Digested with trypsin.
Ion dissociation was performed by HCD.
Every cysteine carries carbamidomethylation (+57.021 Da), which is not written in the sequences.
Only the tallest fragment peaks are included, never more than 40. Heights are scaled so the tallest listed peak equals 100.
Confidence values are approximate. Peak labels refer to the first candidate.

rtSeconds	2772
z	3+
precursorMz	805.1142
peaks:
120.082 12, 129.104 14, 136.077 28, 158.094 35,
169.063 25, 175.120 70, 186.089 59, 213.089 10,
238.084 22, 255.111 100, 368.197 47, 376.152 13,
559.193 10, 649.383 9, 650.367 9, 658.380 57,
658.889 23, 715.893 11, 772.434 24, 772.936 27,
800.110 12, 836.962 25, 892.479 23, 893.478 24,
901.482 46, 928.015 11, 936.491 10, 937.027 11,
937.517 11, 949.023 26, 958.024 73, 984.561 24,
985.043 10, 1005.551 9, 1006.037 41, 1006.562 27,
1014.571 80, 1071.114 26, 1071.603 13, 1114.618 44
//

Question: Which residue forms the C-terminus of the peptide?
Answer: R, that is, arginine.

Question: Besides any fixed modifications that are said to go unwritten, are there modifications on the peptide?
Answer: No, there is none to report.

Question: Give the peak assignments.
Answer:
- 175.120: y1 +R
- 658.380: y10++
- 715.893: y11++ +D
- 772.434: y12++ +L
- 836.962: y13++ +E
- 901.482: y14++ +E
- 958.024: y15++ +L
- 1014.571: y16++ +L
- 1071.114: y17++ +I
- 1114.618: y18++ +S
- 186.089: b2 +NA
- 649.383: y10-H2O++
- 892.479: y14-H2O++
- 949.023: y15-H2O++
- 1005.551: y16-H2O++
- 169.063: b2-NH3
- 255.111: b3-H2O
- 368.197: b4-H2O
- 158.094: a2
- 772.936: y12++ iso1

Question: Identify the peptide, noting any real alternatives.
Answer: NASILLEELDLEKLREESRR
Confidence: 0.99
Runners-up: nothing close

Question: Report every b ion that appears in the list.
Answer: b2.

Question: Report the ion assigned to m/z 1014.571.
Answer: m/z 1014.571, ion y16++, the last 16 residues (LLEELDLEKLREESRR), charge 2+.

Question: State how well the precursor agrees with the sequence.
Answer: With a calculated m/z of 805.1064, the error comes to +9.7 ppm.